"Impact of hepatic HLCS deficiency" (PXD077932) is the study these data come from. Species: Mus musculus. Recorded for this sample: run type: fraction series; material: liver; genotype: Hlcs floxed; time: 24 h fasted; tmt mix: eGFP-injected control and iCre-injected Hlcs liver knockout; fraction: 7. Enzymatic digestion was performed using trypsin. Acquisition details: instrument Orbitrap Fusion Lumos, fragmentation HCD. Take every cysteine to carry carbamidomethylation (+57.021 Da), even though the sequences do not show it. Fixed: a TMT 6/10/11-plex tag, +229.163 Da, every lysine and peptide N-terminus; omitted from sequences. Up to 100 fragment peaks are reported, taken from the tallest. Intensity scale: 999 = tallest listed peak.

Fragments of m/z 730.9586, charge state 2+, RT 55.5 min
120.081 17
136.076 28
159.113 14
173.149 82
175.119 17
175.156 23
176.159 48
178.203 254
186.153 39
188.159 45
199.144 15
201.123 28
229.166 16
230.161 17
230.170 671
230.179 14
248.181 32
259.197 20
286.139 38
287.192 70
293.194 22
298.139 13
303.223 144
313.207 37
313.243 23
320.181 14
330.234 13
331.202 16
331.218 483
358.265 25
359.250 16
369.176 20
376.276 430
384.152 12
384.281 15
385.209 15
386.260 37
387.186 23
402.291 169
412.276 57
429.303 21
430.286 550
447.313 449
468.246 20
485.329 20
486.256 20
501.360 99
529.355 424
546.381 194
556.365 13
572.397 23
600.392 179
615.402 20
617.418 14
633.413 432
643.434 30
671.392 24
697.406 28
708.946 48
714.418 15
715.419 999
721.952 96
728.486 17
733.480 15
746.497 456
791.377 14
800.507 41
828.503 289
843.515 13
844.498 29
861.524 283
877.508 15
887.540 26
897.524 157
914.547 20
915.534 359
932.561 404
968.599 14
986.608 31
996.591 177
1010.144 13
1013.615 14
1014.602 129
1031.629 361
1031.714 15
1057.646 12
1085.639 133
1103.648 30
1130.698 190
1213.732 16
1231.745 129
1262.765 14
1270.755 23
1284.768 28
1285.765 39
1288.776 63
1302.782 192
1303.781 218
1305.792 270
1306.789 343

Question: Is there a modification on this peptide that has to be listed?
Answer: No, there is none to report.

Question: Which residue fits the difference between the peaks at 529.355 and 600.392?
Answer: The difference is 71.037, which corresponds to alanine (A), residue mass 71.037.

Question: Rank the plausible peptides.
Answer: TVVADISVAK
Match confidence: near certain, 99%

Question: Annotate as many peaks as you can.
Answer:
376.276,y_1
447.313,y_2
546.381,y_3
633.413,y_4
746.497,y_5
861.524,y_6
932.561,y_7
1031.629,y_8
1130.698,y_9
331.218,b_1
430.286,b_2
529.355,b_3
600.392,b_4
715.419,b_5
828.503,b_6
915.534,b_7
1014.602,b_8
1085.639,b_9
358.265,y_1-H2O
359.250,y_1-NH3
429.303,y_2-H2O
615.402,y_4-H2O
728.486,y_5-H2O
843.515,y_6-H2O
844.498,y_6-NH3
914.547,y_7-H2O
1013.615,y_8-H2O
412.276,b_2-H2O
697.406,b_5-H2O
897.524,b_7-H2O
996.591,b_8-H2O
303.223,a_1
402.291,a_2
501.360,a_3
572.397,a_4
800.507,a_6
887.540,a_7
986.608,a_8
1057.646,a_9
721.952,precursor-H2O 2+
199.144,int VV
201.123,int IS
286.139,int VAD
385.209,int VVAD
387.186,int ADIS
230.170,whole tag